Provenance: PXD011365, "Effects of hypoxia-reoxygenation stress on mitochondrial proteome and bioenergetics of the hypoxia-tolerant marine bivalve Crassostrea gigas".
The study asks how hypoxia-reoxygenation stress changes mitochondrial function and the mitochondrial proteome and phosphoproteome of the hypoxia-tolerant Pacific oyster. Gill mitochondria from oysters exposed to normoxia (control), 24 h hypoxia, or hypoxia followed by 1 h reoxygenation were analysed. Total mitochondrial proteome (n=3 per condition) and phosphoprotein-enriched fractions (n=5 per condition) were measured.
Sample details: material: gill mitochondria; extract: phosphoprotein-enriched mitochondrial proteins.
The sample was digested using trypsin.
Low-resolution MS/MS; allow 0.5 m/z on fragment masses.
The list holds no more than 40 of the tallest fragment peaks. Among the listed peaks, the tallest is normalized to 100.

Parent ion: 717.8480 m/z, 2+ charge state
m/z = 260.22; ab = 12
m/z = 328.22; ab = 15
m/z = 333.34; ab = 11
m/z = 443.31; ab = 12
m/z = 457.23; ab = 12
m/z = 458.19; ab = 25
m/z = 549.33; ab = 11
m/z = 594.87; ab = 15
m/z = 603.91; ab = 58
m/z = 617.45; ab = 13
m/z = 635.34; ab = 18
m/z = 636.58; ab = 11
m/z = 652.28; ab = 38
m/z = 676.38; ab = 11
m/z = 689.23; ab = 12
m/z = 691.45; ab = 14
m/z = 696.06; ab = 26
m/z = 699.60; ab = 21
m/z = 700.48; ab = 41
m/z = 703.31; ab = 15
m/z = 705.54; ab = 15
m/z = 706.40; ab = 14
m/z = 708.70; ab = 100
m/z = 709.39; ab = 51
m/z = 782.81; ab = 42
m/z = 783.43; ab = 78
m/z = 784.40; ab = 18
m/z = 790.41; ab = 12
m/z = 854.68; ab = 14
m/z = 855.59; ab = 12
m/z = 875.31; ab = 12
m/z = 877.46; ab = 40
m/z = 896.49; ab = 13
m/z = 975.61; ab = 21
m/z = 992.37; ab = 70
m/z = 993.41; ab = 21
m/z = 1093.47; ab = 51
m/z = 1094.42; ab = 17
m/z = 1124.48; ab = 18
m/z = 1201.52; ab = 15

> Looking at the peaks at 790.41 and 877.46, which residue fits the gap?
The gap is 87.05, which matches serine (S), residue mass 87.03.

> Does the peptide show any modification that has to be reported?
None to report.

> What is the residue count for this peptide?
The peptide has 13 residues.

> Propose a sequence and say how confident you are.
#1 IDLTDSNDDIVSK: firm, 99%

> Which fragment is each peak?
333.34 y3, 443.31 b4, 594.87 y11-H2O++, 603.91 y11++, 676.38 y6, 708.70 parent-H2O++, 790.41 y7, 877.46 y8, 992.37 y9, 993.41 y9 13C, 1093.47 y10, 1094.42 y10 13C, 1201.52 b11

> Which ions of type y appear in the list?
y3, y6, y7, y8, y9, y10 and y11.

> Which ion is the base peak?
The signal at m/z 708.70 is annotated parent-H2O++: the whole peptide after loss of water.